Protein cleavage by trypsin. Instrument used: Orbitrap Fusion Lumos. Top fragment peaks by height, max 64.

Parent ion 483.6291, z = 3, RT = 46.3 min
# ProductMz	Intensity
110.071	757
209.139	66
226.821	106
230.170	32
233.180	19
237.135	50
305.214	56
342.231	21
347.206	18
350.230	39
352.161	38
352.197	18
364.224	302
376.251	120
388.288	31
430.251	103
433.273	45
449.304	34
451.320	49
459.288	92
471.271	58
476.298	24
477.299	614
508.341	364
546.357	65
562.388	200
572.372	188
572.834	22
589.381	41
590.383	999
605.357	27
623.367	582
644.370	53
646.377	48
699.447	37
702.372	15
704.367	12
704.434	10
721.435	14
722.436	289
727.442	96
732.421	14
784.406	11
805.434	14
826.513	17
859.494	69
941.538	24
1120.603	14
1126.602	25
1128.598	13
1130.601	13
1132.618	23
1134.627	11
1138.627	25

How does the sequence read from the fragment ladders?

Precursor at m/z 483.6291 and 3+, hence neutral mass 1447.865 Da.

y ions read from the C-terminal end; the starting point is water plus a proton (19.018):
y1 451.320: +432.302 = K(+304.21)
y2 508.341: +57.021 = G
y3 623.367: +115.026 = D
y4 722.436: +99.069 = V
y5 859.494: +137.058 = H
Last y ion to MH+: 589.38 = a gap, not read here

From a start of one proton (1.007), the b ions read from the N-terminal end:
b1 376.251: +375.244 = A with the terminal +304.21
b2 477.299: +101.048 = T
b3 590.383: +113.084 = L/I
b4 727.442: +137.059 = H
b5 826.513: +99.071 = V
b6 941.538: +115.025 = D
Going from the last b ion to the whole peptide (MH+ minus water): 489.32 = a gap, perhaps G + K(+304.21)

It matches [TMTpro]-ATIHVDGK[TMTpro], which is 1447.864 Da by calculation. Telling L from I takes more than these masses.

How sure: 0.99
Matched peaks:
| m/z | ion |
|---|---|
| 110.071 | imm(H) |
| 209.139 | int(HV-CO) |
| 237.135 | int(HV) |
| 305.214 | whole tag |
| 352.161 | int(HVD) |
| 352.197 | int(TIH) |
| 364.224 | b4++ |
| 376.251 | b1 |
| 430.251 | y5++ |
| 449.304 | a2 |
| 451.320 | y1 |
| 459.288 | b2-H2O |
| 471.271 | b6++ |
| 477.299 | b2 |
| 508.341 | y2 |
| 562.388 | a3 |
| 572.372 | b3-H2O |
| 590.383 | b3 |
| 605.357 | y3-H2O |
| 623.367 | y3 |
| 699.447 | a4 |
| 722.436 | y4 |
| 727.442 | b4 |
| 826.513 | b5 |
| 859.494 | y5 |
| 941.538 | b6 |